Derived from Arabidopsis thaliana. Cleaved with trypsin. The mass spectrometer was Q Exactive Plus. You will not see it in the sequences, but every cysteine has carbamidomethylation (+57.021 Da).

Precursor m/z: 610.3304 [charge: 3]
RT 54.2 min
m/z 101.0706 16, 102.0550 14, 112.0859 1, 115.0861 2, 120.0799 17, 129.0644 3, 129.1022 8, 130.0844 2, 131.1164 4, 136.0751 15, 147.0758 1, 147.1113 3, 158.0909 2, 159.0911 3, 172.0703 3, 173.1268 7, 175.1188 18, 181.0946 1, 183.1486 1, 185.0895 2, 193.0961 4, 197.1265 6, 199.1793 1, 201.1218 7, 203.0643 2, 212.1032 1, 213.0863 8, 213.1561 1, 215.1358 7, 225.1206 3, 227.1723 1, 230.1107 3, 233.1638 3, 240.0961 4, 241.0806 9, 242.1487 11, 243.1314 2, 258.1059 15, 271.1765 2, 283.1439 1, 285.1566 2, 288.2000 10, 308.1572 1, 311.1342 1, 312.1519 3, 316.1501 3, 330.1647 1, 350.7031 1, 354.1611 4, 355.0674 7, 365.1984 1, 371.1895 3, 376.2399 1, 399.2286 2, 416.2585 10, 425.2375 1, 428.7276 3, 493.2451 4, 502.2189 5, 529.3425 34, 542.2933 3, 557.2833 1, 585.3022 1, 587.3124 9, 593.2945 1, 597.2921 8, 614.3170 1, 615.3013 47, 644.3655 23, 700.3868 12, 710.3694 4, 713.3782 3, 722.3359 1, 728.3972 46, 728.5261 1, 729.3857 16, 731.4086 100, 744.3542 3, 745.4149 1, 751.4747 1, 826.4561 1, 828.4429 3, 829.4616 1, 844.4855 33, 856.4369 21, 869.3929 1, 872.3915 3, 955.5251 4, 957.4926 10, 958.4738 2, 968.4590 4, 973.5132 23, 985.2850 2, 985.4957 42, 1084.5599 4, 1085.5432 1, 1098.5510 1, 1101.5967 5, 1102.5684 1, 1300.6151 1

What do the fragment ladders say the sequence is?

A neutral mass of 1827.969 Da follows from the precursor at m/z 610.3304 with charge 3+.

For the y series, read from the C-terminus and start from water plus a proton (19.018):
y1 175.1188: +156.1010 = R
y2 288.2000: +113.0812 = L/I
y3 416.2585: +128.0585 = Q
y4 529.3425: +113.0840 = L/I
y5 644.3655: +115.0230 = D
y6 731.4086: +87.0431 = S
y7 844.4855: +113.0769 = L/I
y8 973.5132: +129.0277 = E
Beyond the last y ion, up to the whole peptide (MH+): 855.46 = a gap, not read here

From the N-terminus, the b series, with one proton (1.007) as its origin:
b(n) 502.2189: +501.2116 = a gap, not read here
b(n) 615.3013: +113.0824 = L/I
b(n) 728.3972: +113.0959 = L/I
b(n) 856.4369: +128.0397 = Q
b(n) 985.4957: +129.0588 = E

Together the steps give (501.2116 Da)LLQELSDLQLR, with each open stretch written as its mass. Each L may be isoleucine.

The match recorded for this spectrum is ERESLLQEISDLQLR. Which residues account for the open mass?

ERES accounts for the 501.2116 gap (calc. 501.218).
Its calculated mass is 1827.969 Da, and the precursor gives 1827.969.

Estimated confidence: 99%
Annotated peaks: {"731.41": "y6", "615.30": "b5", "728.40": "b6", "985.50": "b8", "529.34": "y4", "844.49": "y7", "644.37": "y5", "973.51": "y8", "856.44": "b7", "175.12": "y1", "101.07": "immonium Q", "258.11": "QE internal", "102.06": "a1", "242.15": "LQ internal", "957.49": "a8", "416.26": "y3", "288.20": "y2", "587.31": "a5", "597.29": "b5-H2O", "173.13": "SL-CO internal", "215.14": "EI-CO internal", "201.12": "SL internal", "502.22": "b4", "1101.60": "y9", "240.10": "QE-H2O internal", "710.37": "b6-H2O", "968.46": "b8-NH3", "955.53": "y8-H2O", "1084.56": "y9-NH3", "493.25": "b8++", "542.29": "y9-H2O++", "316.15": "ISD internal", "371.19": "LQE internal", "713.38": "y6-H2O", "312.15": "ESL-H2O internal", "225.12": "EI-H2O internal", "428.73": "b7++", "230.11": "QE-CO internal", "243.13": "EI internal", "271.18": "y2-NH3", "158.09": "y1-NH3", "399.23": "y3-NH3", "203.06": "SD internal", "308.16": "b5++", "593.29": "b10++", "112.09": "immonium R-NH3", "199.18": "LL-CO internal", "227.17": "LL internal", "1098.55": "b9", "1300.62": "b11", "330.16": "ESL internal"}